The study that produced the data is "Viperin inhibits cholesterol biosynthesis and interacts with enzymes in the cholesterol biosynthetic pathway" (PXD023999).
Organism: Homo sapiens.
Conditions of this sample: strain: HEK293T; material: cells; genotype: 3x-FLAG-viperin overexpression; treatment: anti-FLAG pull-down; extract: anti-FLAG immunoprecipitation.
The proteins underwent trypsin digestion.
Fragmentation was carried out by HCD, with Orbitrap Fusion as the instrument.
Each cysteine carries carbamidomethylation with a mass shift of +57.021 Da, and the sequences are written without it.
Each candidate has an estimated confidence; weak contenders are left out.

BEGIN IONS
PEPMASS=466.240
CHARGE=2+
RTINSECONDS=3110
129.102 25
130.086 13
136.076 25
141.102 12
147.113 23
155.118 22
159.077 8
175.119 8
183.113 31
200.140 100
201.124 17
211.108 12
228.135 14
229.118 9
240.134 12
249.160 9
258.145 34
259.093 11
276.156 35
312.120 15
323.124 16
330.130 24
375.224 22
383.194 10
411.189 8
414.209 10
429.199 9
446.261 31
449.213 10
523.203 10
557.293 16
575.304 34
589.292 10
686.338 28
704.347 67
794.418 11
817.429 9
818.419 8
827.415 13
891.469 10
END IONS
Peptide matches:
#1 NLEEAVEK | 0.99
Mods: none; Molecular formula: C39H66N10O16; Calculated monoisotopic mass: 930.4658 Da; Explained intensity: 69%; Species: Homo sapiens; Stretches of unproven order: none
Identified fragments: {"129.102": "y1-H2O", "130.086": "y1-NH3", "147.113": "y1", "200.140": "a2", "201.124": "internal VE-CO", "211.108": "b2-NH3", "228.135": "b2", "229.118": "internal VE", "258.145": "y2-H2O", "259.093": "internal EE", "276.156": "y2", "312.120": "internal EEA-H2O", "330.130": "internal EEA", "375.224": "y3", "429.199": "internal EEAV", "446.261": "y4", "557.293": "y5-H2O", "575.304": "y5", "686.338": "y6-H2O", "704.347": "y6", "817.429": "y7"}